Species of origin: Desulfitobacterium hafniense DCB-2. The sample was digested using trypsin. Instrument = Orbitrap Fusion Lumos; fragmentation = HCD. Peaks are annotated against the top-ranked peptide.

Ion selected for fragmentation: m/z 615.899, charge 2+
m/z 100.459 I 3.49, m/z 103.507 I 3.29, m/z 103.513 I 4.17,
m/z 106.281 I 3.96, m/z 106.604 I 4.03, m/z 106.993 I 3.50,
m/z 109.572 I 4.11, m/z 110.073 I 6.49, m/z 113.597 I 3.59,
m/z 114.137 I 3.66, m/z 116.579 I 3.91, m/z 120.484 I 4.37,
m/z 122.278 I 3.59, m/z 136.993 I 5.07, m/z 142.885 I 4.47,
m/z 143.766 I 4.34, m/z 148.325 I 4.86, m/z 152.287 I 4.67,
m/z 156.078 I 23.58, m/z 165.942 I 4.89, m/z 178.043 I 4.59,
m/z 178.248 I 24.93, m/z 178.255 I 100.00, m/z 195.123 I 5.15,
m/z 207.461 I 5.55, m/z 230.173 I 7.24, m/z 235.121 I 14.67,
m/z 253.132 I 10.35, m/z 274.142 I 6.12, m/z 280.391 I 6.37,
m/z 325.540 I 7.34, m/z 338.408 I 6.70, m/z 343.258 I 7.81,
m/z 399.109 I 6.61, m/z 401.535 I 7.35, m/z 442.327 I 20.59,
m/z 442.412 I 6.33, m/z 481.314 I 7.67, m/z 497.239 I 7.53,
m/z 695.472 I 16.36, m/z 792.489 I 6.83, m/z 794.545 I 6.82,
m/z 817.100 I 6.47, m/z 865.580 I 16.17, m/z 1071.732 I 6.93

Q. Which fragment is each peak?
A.
y1 +H	156.08
y2 +P	253.13
b1 +(+229.16)-L	343.26
b2 +V	442.33
b5 +PGV	695.47
b6 +V	794.55
b7 +A	865.58
y2-H2O	235.12
H immonium	110.07
cleaved tag	230.17

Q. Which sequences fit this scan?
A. (+229.16)-LVPGVVALPH [near certain]

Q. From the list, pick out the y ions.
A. y1 and y2.